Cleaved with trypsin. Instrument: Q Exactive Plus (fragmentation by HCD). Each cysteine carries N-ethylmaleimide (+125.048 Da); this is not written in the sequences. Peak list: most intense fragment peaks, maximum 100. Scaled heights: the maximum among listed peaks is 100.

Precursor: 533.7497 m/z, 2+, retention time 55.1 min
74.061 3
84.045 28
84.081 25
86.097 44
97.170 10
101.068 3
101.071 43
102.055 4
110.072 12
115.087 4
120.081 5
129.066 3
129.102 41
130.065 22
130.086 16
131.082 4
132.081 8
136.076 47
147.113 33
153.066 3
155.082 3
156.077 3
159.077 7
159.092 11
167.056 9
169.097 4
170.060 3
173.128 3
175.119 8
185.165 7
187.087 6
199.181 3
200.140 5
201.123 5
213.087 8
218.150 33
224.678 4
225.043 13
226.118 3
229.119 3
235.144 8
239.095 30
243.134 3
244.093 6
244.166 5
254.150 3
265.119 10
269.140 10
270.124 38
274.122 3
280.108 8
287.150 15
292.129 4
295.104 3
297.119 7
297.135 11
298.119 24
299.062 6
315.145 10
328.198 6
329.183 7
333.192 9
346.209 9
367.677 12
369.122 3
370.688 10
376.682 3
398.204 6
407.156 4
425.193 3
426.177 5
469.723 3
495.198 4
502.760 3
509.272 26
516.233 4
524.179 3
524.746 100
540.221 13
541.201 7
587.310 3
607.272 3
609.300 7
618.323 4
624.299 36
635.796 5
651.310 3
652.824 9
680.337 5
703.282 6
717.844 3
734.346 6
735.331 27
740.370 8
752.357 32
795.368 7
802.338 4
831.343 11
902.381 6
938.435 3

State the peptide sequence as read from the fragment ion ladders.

Neutral precursor mass: 1065.485 Da, from m/z 533.7497 at charge 2+.

y-ion series, C-terminus onward, starting at 19.018 (water plus a proton):
y1 147.113: +128.095 = K
y2 218.150: +71.037 = A
y3 346.209: +128.059 = Q
y4 509.272: +163.063 = Y
y5 624.299: +115.027 = D
y6 752.357: +128.058 = Q
y7 938.435: +186.078 = W
From the last y ion to the intact peptide (MH+): 128.06 = Q

For the matched peptide, QWQDYQAK, the calculated mass is 1065.488 Da.

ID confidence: firm
Peak labels: 84.045 is imm Q-NH3, 84.081 is imm K-NH3, 101.071 is a1, 129.102 is y1-H2O, 130.086 is y1-NH3, 136.076 is imm Y, 147.113 is y1, 159.092 is imm W, 200.140 is y2-H2O, 201.123 is y2-NH3, 218.150 is y2, 244.093 is int(QD), 287.150 is a2, 292.129 is int(YQ), 297.135 is b2-H2O, 298.119 is b2-NH3, 315.145 is b2, 328.198 is y3-H2O, 329.183 is y3-NH3, 346.209 is y3, 367.677 is y6-H2O++, 376.682 is y6++, 407.156 is int(QDY), 425.193 is b3-H2O, 426.177 is b3-NH3, 469.723 is y7++, 509.272 is y4, 524.746 is precursor-H2O++, 540.221 is b4-H2O, 541.201 is b4-NH3, 607.272 is y5-NH3, 624.299 is y5, 703.282 is b5-H2O, 734.346 is y6-H2O, 735.331 is y6-NH3, 752.357 is y6, 831.343 is b6-H2O, 902.381 is b7-H2O, 938.435 is y7